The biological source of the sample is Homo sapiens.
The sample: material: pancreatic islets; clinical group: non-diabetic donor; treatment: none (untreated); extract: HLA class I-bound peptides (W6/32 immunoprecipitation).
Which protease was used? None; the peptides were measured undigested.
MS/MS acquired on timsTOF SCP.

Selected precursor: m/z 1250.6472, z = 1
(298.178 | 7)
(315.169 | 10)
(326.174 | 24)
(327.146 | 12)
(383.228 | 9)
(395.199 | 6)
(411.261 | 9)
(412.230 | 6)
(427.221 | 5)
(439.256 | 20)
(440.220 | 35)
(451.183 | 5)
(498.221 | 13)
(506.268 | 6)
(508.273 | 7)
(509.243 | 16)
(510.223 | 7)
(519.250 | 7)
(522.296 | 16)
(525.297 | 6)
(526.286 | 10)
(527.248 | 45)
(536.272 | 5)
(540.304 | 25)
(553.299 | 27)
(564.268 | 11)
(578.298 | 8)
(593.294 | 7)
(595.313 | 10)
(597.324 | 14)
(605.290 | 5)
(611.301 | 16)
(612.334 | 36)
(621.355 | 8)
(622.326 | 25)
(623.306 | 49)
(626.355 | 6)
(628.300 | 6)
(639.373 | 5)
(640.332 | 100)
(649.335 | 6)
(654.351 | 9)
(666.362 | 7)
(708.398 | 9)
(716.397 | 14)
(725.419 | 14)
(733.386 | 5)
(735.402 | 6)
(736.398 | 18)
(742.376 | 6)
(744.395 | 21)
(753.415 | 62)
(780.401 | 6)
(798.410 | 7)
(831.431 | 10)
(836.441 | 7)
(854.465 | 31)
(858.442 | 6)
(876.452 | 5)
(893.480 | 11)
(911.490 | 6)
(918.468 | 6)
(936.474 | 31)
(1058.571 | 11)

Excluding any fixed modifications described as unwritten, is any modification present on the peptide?
No, none.

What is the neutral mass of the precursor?
From (m/z − 1.00728) × 1 we get 1249.640 Da.

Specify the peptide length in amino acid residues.
12 residues in total.

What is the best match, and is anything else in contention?
1) SLNPDIITGFSS | 99%

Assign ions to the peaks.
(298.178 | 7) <?>
(315.169 | 10) <b3>
(326.174 | 24) <int PDI>
(327.146 | 12) <?>
(383.228 | 9) <?>
(395.199 | 6) <?>
(411.261 | 9) <?>
(412.230 | 6) <b4>
(427.221 | 5) <?>
(439.256 | 20) <int PDII>
(440.220 | 35) <int LNPD>
(451.183 | 5) <?>
(498.221 | 13) <y5>
(506.268 | 6) <?>
(508.273 | 7) <?>
(509.243 | 16) <?>
(510.223 | 7) <?>
(519.250 | 7) <?>
(522.296 | 16) <?>
(525.297 | 6) <?>
(526.286 | 10) <?>
(527.248 | 45) <b5>
(536.272 | 5) <?>
(540.304 | 25) <int PDIIT>
(553.299 | 27) <?>
(564.268 | 11) <?>
(578.298 | 8) <?>
(593.294 | 7) <y6-H2O>
(595.313 | 10) <?>
(597.324 | 14) <int PDIITG>
(605.290 | 5) <?>
(611.301 | 16) <y6>
(612.334 | 36) <a6>
(621.355 | 8) <?>
(622.326 | 25) <b6-H2O>
(623.306 | 49) <b6-NH3>
(626.355 | 6) <?>
(628.300 | 6) <?>
(639.373 | 5) <?>
(640.332 | 100) <b6>
(649.335 | 6) <?>
(654.351 | 9) <?>
(666.362 | 7) <?>
(708.398 | 9) <?>
(716.397 | 14) <?>
(725.419 | 14) <a7>
(733.386 | 5) <?>
(735.402 | 6) <b7-H2O>
(736.398 | 18) <b7-NH3>
(742.376 | 6) <?>
(744.395 | 21) <?>
(753.415 | 62) <b7>
(780.401 | 6) <?>
(798.410 | 7) <?>
(831.431 | 10) <?>
(836.441 | 7) <b8-H2O>
(854.465 | 31) <b8>
(858.442 | 6) <?>
(876.452 | 5) <?>
(893.480 | 11) <b9-H2O>
(911.490 | 6) <b9>
(918.468 | 6) <y9-H2O>
(936.474 | 31) <y9>
(1058.571 | 11) <b10>

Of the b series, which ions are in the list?
b3, b4, b5, b6, b7, b8, b9 and b10.

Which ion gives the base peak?
That peak, m/z 640.332, is b6: the first 6 residues (SLNPDI), charge 1+.

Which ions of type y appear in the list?
y5, y6 and y9.